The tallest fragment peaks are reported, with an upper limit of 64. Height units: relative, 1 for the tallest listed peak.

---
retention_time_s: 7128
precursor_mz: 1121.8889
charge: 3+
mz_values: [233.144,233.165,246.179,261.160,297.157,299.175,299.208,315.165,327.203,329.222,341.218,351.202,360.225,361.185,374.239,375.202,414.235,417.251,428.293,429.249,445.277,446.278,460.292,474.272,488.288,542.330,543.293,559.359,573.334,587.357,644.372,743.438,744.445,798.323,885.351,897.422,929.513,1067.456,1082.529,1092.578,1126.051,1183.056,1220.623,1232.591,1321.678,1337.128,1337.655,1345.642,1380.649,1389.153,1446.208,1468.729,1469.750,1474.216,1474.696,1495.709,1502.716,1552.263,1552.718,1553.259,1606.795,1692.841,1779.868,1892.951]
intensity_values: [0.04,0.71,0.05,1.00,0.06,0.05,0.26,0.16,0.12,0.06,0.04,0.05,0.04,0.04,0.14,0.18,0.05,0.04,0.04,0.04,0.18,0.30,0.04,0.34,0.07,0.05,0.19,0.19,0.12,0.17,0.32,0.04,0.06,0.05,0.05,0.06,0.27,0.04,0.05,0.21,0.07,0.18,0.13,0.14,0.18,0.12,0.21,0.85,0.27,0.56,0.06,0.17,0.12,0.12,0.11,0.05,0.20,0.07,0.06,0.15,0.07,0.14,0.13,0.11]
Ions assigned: 246.179 y2 +VK, 374.239 y3 +Q, 445.277 y4 +A, 573.334 y5 +Q, 644.372 y6 +A, 743.438 y7 +V, 929.513 y9 +GE, 1092.578 y10 +Y, 1220.623 y11 +Q, 1321.678 y12 +T, 1468.729 y13 +F, 1692.841 y15 +SH, 1779.868 y16 +S, 1892.951 y17 +L, 1126.051 y20^2+ +NED, 1183.056 y21^2+ +N, 1232.591 y22^2+ +V, 1345.642 y24^2+ +PE, 1389.153 y25^2+ +S, 1474.216 y27^2+ +GI, 1502.716 y28^2+ +G, 1552.263 y29^2+ +V, 261.160 b2 +IF, 360.225 b3 +V, 417.251 b4 +G, 474.272 b5 +G, 587.357 b6 +I, 1495.709 b28^2+, 1337.128 y24-NH3^2+, 1380.649 y25-NH3^2+, 233.165 a2, 446.278 a5, 559.359 a6, 315.165 GGIS internal, 327.203 VGGI internal, 361.185 FVGG internal
Best match: IFVGGISPEVNNEDLSSHFTQYGEVAQAQVK (prob. 99%)
Modifications: none; Chemical formula: C149H227N39O50; Monoisotopic mass: 3362.6419 Da; Mass error: +0.9 ppm; Explained intensity: 78%; Backbone bonds with an ion: 23 of 30; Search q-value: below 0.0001; Taxon: Caenorhabditis elegans; Observed mass: 3362.645 Da; Residues the ladder does not order: I1-F2, P8-E9, N12-D14, S17-H18, G23-E24, V30-K31

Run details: Species: Caenorhabditis elegans. Sample conditions: material: whole animals, neuronal proteins labelled by TurboID; genotype: pan-neuronal pkc-1(A160E) gain of function; pan-neuronal TurboID; time: young adult; extract: streptavidin-enriched proteins, total peptides. The protease here was trypsin. Run on Q Exactive HF, fragmented with HCD.